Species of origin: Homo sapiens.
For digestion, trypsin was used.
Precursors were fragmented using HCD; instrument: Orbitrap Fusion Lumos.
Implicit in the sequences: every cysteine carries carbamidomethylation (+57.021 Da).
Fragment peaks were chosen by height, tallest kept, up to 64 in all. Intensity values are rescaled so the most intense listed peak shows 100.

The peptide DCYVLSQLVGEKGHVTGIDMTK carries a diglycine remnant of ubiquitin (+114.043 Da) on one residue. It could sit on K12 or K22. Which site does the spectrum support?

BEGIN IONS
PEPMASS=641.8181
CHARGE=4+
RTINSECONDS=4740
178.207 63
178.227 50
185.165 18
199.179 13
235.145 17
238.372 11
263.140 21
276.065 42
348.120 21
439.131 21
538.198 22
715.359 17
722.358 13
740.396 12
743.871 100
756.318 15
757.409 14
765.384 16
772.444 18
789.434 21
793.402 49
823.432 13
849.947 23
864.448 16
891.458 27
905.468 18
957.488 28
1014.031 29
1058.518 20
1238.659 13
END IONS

K12 accounts for y7 at 765.384, y8 at 864.448 and y10 at 1058.518, which K22 cannot do. It sits on K12: DCYVLSQLVGEK[GG]GHVTGIDMTK.

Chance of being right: 99%
Fragment ions: internal YV-CO at 235.145, internal YV at 263.140, b2 at 276.065, internal DMT at 348.120, b3 at 439.131, b4 at 538.198, y12++ at 715.359, y13++ at 743.871, y7 at 765.384, y14++ at 793.402, y15++ at 849.947, y8 at 864.448, y16-NH3++ at 905.468, y17++ at 957.488, y18++ at 1014.031, y10 at 1058.518